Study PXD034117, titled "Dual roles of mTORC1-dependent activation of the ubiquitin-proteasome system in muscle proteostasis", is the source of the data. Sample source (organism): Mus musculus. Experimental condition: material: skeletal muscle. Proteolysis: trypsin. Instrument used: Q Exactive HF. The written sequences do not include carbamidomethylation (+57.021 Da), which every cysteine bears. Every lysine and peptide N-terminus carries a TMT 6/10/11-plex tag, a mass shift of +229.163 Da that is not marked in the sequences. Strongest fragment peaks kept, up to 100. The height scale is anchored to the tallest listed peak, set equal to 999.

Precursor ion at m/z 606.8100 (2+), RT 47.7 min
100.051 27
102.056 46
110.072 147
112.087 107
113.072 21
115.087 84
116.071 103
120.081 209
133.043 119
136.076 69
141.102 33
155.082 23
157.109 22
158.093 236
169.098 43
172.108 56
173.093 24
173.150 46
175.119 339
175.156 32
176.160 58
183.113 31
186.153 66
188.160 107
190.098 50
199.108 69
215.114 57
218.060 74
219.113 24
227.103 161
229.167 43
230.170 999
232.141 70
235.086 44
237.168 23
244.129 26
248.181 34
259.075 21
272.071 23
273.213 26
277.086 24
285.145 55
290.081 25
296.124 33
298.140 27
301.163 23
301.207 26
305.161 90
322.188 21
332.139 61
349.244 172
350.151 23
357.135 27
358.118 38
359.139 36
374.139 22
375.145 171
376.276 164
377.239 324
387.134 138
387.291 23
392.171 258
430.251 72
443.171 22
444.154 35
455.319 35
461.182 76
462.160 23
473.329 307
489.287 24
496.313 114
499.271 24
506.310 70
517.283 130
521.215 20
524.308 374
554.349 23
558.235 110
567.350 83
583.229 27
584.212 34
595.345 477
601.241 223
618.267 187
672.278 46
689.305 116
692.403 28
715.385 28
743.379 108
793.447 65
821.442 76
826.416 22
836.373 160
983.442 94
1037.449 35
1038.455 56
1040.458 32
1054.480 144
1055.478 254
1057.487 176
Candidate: FFAPECGR
Certainty: very high
Chemical formula: C52[13C]4H82N13[15N]O14S
Share of listed intensity explained: 56%
Protein: PDZ and LIM domain protein 5 (Pdlim5, Q8CI51)
Residues: 469-476
Species: Mus musculus
Matched peaks: 102.056 Imm-E | 112.087 Imm-R-NH3 | 120.081 Imm-F | 133.043 Imm-C(cam) | 157.109 y1-H2O | 158.093 y1-NH3 | 175.119 y1 | 215.114 y2-NH3 | 230.170 intact tag | 232.141 y2 | 298.140 APE internal | 349.244 a1 | 375.145 y3-NH3 | 377.239 b1 | 387.134 PEC internal | 392.171 y3 | 444.154 PECG internal | 496.313 a2 | 521.215 y4 | 524.308 b2 | 567.350 a3 | 595.345 b3 | 601.241 y5-NH3 | 618.267 y5 | 672.278 y6-NH3 | 689.305 y6 | 692.403 b4 | 793.447 a5 | 821.442 b5 | 836.373 y7